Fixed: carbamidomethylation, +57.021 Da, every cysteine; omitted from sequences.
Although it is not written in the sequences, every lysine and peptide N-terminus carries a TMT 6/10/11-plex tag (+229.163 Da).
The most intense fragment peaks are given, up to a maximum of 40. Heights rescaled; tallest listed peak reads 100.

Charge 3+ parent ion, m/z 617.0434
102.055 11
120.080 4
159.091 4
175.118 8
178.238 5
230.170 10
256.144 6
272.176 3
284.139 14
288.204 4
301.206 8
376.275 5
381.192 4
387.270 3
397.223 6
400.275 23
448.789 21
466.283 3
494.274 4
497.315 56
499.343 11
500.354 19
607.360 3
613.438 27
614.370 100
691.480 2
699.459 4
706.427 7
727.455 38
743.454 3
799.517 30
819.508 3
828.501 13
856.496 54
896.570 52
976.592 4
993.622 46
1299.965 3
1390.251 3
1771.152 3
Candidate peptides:
1. AVVDLEPPWILVLR [0.99]
Calculated mass: 1848.1076 Da
Precursor mass error: +0.4 ppm
Intensity explained: 94%
Backbone bonds with an ion: 13 of 13
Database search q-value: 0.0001
Protein match: Ig-like domain-containing protein (FCGR2B, A0ABI7XBL7)
Residues: 49-62
Residues the ladder does not order: none
Ion assignments: imm E at 102.055 | imm W at 159.091 | y1 at 175.118 | tag ion at 230.170 | int PW-CO at 256.144 | int PW at 284.139 | y2 at 288.204 | b1 at 301.206 | int PPW at 381.192 | y3 at 387.270 | int PWI at 397.223 | b2 at 400.275 | y7 2+ at 448.789 | int PPWI at 494.274 | y8 2+ at 497.315 | b3 at 499.343 | y4 at 500.354 | int PPWIL at 607.360 | y5 at 613.438 | b4 at 614.370 | a5 at 699.459 | int PPWILV at 706.427 | b5 at 727.455 | y6 at 799.517 | a6 at 828.501 | b6 at 856.496 | y7 at 896.570 | y8-NH3 at 976.592 | y8 at 993.622

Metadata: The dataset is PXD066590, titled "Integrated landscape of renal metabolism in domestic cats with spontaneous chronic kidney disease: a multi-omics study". Source species: Felis catus. The proteins were cleaved with trypsin. Recorded on Orbitrap Fusion Lumos.